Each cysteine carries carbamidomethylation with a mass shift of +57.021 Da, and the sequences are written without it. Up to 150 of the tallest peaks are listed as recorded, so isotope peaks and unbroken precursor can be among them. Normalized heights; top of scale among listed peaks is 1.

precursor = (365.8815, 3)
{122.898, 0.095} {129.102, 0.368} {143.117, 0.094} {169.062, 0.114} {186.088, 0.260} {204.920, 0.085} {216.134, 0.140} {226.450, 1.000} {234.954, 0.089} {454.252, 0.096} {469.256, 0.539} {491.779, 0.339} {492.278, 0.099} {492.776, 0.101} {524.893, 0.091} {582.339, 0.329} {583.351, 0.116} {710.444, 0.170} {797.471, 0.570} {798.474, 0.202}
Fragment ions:
m/z 469.256: y3
m/z 582.339: y4
m/z 710.444: y5
m/z 797.471: y6
m/z 491.779: y8++
m/z 454.252: y7-H2O++
m/z 143.117: a2
m/z 186.088: GQ internal
m/z 216.134: SK internal
m/z 492.278: y8++ isotope
m/z 492.776: y8++ 2nd isotope
m/z 798.474: y6 isotope
Call: IGQSKIFFR 99%
Molecular formula: C52H82N14O12
Explained intensity: 60%
Backbone bonds with an ion: 5 of 8
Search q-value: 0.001
Measured neutral mass: 1094.623 Da
Order not shown by the fragments: G2-Q3, F7-R9

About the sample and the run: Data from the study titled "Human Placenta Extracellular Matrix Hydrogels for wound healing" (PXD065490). Species: Homo sapiens. Sample details: material: decellularized placental extracellular matrix. Protein cleavage by trypsin. What were the spectra measured on? Orbitrap Exploris 480.